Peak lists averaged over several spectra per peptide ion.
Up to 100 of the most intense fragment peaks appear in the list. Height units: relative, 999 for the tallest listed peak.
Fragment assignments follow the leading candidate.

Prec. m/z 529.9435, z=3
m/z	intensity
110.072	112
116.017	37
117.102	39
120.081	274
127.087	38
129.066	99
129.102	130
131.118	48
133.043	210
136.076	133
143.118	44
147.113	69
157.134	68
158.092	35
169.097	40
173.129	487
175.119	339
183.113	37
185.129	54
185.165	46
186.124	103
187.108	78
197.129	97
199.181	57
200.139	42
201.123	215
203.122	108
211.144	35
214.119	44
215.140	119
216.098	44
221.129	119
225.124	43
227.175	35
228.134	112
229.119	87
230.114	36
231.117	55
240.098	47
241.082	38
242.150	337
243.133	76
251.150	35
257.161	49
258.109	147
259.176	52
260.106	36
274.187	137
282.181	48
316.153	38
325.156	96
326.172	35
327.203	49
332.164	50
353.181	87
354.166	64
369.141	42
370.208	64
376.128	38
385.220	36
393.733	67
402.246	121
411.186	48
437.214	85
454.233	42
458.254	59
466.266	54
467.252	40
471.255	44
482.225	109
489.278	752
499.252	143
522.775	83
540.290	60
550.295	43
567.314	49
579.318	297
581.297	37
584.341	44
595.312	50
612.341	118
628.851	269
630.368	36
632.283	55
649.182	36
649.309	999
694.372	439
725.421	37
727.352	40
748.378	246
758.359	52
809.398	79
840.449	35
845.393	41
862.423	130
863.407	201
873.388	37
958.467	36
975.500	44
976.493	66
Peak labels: b2 = 129.066 | C(cam) immonium = 133.043 | internal AL-CO = 157.134 | y1-NH3 = 158.092 | y1 = 175.119 | internal AL = 185.129 | internal IL-CO = 199.181 | internal QV-CO = 200.139 | internal LN(deam)-CO = 201.123 | internal EI-CO = 215.140 | internal SQ = 216.098 | internal EI-H2O = 225.124 | internal IL = 227.175 | internal QV = 228.134 | internal LN(deam) = 229.119 | internal QE-CO = 230.114 | internal QE-H2O = 240.098 | b3 = 242.150 | internal EI = 243.133 | y2-NH3 = 257.161 | internal QE = 258.109 | internal VC(cam) = 260.106 | y2 = 274.187 | y5-H2O(2+) = 316.153 | y5(2+) = 325.156 | b4-NH3 = 353.181 | b4 = 370.208 | internal C(cam)SQ = 376.128 | y3-NH3 = 385.220 | y3 = 402.246 | a5 = 471.255 | b5-NH3 = 482.225 | y4 = 489.278 | b5 = 499.252 | a6 = 584.341 | b6-NH3 = 595.312 | b6 = 612.341 | y5-NH3 = 632.283 | y5 = 649.309 | b7 = 725.421 | y6 = 748.378 | b8 = 840.449 | y7-H2O = 845.393 | y7 = 863.407 | y8 = 976.493
ID: GALQEILN(deam)VC(cam)SQVR
ID confidence: very high
Calculated monoisotopic mass: 1586.8086 Da
Intensity explained: 55%
Organism: Escherichia coli
Order not shown by the fragments: G1-A2

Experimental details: Biological source: Escherichia coli. These are HCD spectra.